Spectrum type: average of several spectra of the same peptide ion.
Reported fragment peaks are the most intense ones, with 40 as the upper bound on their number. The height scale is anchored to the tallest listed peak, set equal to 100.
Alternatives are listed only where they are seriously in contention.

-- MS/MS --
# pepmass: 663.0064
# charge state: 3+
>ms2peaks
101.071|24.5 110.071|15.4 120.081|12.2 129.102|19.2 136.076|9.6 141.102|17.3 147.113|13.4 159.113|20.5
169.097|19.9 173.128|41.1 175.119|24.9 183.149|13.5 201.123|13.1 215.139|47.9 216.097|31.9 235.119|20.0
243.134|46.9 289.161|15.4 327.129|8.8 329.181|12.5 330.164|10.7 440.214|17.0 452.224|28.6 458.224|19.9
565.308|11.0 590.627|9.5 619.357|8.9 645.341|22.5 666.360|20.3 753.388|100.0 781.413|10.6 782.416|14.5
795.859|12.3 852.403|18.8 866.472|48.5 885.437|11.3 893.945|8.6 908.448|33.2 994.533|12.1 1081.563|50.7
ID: TVQNWLSHLPAHYHQR - 90%
Calculated monoisotopic mass: 1985.9973 Da; Source protein: Inner membrane protein YqjA (yqjA, P0AA63); Species: Escherichia coli
Labelled peaks: imm. Q = 101.071, imm. H = 110.071, imm. Y = 136.076, a2 = 173.128, y1 = 175.119, b2 = 201.123, b3 = 329.181, y14-NH3(2+) = 885.437, y14(2+) = 893.945, y7 = 908.448

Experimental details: The sample comes from Escherichia coli. Ion dissociation was performed by HCD.